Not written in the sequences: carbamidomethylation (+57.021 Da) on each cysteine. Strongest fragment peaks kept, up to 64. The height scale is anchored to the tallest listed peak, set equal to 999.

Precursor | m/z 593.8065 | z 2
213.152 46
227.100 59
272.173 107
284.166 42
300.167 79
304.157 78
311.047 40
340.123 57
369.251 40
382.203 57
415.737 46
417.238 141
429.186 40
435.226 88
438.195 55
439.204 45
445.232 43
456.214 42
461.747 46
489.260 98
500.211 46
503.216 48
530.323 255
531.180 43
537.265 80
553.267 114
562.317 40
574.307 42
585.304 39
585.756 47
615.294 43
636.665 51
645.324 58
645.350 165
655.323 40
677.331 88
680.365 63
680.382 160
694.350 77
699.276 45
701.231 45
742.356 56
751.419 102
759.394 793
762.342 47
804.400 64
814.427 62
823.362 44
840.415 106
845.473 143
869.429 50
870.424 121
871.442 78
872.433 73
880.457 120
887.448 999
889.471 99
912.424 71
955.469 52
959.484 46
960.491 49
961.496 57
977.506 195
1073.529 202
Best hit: IWQNDILER (99%)
Modified residues: none | Elemental formula: C53H83N15O16 | Calculated mass: 1185.6142 Da | Precursor mass error: -13.3 ppm | Intensity explained: 51% | Residues the ladder does not order: E8-R9
Assignments:
304.157 y2
417.238 y3
530.323 y4
645.350 y5
759.394 y6
887.448 y7
1073.529 y8
537.265 y8^2+
300.167 b2
742.356 y6-NH3
869.429 y7-H2O
870.424 y7-NH3
435.226 y7-H2O^2+
272.173 a2
585.304 p-NH3^2+
429.186 internal WQN

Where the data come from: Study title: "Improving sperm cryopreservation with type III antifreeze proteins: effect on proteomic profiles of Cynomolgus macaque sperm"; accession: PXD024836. Sample details: organism: Macaca fascicularis; material: sperm. Proteins were digested with trypsin. Mass spectrometer: timsTOF Pro.